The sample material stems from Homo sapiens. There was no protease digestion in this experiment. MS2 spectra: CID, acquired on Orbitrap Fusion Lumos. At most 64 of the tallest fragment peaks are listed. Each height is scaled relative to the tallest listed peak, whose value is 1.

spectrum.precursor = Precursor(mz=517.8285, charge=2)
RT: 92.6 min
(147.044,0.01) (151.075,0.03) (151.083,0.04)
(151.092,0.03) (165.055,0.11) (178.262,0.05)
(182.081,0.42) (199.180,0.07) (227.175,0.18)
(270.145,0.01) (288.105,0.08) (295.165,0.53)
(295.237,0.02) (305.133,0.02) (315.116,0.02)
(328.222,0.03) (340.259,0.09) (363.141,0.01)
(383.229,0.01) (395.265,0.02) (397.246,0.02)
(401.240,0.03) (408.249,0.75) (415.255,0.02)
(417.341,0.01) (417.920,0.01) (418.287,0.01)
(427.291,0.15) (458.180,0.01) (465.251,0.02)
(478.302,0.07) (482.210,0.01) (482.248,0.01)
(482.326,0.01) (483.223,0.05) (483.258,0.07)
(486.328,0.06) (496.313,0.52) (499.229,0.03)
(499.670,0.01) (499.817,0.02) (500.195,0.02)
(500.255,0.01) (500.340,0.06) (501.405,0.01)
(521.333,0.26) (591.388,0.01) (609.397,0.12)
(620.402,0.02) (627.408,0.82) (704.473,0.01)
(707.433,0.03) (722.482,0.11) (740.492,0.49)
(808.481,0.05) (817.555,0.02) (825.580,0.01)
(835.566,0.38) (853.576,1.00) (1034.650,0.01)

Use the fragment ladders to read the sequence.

The 2+ precursor at m/z 517.8285 corresponds to a neutral mass of 1033.642 Da.

y ions, from the C-terminus, starting at water plus a proton (19.018):
y1 182.081: +163.063 = Y
y2 295.165: +113.084 = L/I
y3 408.249: +113.084 = L/I
y4 521.333: +113.084 = L/I
y5 620.402: +99.069 = V
y6 707.433: +87.031 = S
y7 808.481: +101.048 = T
Step from the last y ion to MH+: 226.17 = a gap consistent with L/I + L/I

Starting from a proton (1.007), the b series reads from the N-terminus:
b2 227.175: +226.168 = a gap consistent with L/I + L/I
b3 328.222: +101.047 = T
b4 415.255: +87.033 = S
b6 627.408: +212.153 = a gap (could be L/I + V, in either order)
b7 740.492: +113.084 = L/I
b8 853.576: +113.084 = L/I
Last b ion to whole peptide (MH+, less water): 163.06 = Y

These steps get as far as [gap 226.168]TSVLLLY, leaving the gaps open. Each L may be isoleucine.

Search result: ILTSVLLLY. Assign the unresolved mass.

226.168: IL, 226.168 by calculation
Calculated mass 1033.642 Da; observed 1033.642 Da.

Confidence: secure, 99%
Peak labels: 853.576 -> b8+, 627.408 -> b6+, 408.249 -> y3+, 295.165 -> y2+, 496.313 -> b5-H2O+, 740.492 -> b7+, 182.081 -> y1+, 835.566 -> b8-H2O+, 521.333 -> y4+, 227.175 -> b2+, 609.397 -> b6-H2O+, 722.482 -> b7-H2O+, 340.259 -> int(LLL), 199.180 -> a2+, 808.481 -> y7+, 707.433 -> y6+, 328.222 -> b3+, 401.240 -> int(LTSV), 620.402 -> y5+, 397.246 -> b4-H2O+, 415.255 -> b4+, 825.580 -> a8+, 1034.650 -> parent+